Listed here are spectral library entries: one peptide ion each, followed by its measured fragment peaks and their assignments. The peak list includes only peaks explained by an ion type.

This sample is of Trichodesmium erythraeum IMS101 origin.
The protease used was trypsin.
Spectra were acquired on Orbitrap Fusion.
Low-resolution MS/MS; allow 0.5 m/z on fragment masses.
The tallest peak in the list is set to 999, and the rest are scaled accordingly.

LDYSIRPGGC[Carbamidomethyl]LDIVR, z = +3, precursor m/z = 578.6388
136.17 248 imm. Y
157.14 124 y1-H2O
175.11 233 y1
201.15 220 a2
387.23 118 y3
502.26 127 y4
572.27 170 y10(2+)
598.35 113 y5-NH3
615.33 165 y5
628.31 127 y11(2+)
672.31 522 y12(2+)
753.85 999 y13(2+)
811.37 727 y14(2+)
986.43 263 y9
1119.47 103 b10
Estimated confidence: firm